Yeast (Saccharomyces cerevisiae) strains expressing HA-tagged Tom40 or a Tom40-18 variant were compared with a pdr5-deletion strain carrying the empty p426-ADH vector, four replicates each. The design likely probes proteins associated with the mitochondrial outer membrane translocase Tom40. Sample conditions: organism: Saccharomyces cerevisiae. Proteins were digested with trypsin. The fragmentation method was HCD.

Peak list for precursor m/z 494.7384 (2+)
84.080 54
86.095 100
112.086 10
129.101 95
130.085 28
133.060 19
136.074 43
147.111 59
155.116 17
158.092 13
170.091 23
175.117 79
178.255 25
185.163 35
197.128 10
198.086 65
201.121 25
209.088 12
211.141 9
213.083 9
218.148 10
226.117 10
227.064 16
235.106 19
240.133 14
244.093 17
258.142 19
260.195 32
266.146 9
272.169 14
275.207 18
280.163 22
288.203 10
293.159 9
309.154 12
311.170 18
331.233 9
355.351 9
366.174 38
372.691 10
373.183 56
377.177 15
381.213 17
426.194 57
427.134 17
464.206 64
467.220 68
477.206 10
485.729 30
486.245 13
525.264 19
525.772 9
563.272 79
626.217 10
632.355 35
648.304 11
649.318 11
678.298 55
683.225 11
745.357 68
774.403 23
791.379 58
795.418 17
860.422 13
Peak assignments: 175.117 y1+ | 377.177 y3+ | 464.206 y4+ | 563.272 y5+ | 678.298 y6+ | 791.379 y7+ | 198.086 b2+ | 311.170 b3+ | 426.194 b4+ | 525.264 b5+ | 158.092 y1-NH3+ | 293.159 b3-H2O+ | 170.091 a2+ | 485.729 precursor-H2O++ | 86.095 immonium L/I | 112.086 immonium R-NH3
Suggested sequence: QS[-18.0106]LDVSSDR
Probability correct: 0.90
PTMs: dehydration on S2; Molecular formula: C39H65N13O17; Calculated mass: 987.4621 Da; Precursor error: +0.1 ppm; Cleavages seen: 6 of 8; Observed mass: 987.462 Da; Order not fixed by the main ion series: Q1-S2, S7-D8